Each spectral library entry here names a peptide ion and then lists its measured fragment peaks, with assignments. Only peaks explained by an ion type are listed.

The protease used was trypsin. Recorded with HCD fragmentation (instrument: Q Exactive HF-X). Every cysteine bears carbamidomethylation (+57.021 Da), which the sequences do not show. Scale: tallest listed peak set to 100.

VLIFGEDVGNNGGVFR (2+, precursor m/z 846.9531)
213.163 100 <b2>;
820.417 59 <y8>;
1220.581 50 <y12>;
1367.652 39 <y13>;
185.167 39 <a2>;
187.110 36 <int. DV-CO>;
326.248 34 <b3>;
120.083 27 <imm(F)>;
233.168 26 <int. IF-CO>;
1034.513 24 <y10>;
919.489 23 <y9>;
245.080 23 <int. ED>;
215.105 19 <int. DV>;
1163.564 13 <y11>;
261.162 13 <int. IF>;
449.171 11 <int. FGED>;
175.122 11 <y1>;
763.396 11 <y7>;
322.191 11 <y2>;
1481.735 8 <y14 isotope>;
1480.729 8 <y14>;
535.307 8 <y5>;
649.349 8 <y6>;
684.331 8 <y13^2>;
227.179 8 <int. LI>;
199.183 7 <int. LI-CO>;
334.144 6 <int. FGE>
Estimated probability: 0.99

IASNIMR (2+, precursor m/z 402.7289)
620.327 100 <y5>;
691.365 84 <y6>;
157.136 48 <a2>;
185.131 27 <b2>;
175.121 20 <y1>;
673.354 10 <y6-H2O>;
533.295 8 <y4>;
306.163 8 <y2>;
419.251 7 <y3>;
289.136 7 <y2-NH3>;
393.719 6 <precursor-H2O^2>;
202.085 6 <int. SN>;
315.170 5 <int. SNI>;
244.169 4 <a3>;
104.055 4 <imm(M)>;
158.094 3 <y1-NH3>;
273.122 3 <int. ASN>;
516.266 3 <y4-NH3>;
602.314 3 <y5-H2O>;
603.299 2 <y5-NH3>;
386.208 2 <b4>
Estimated probability: 0.99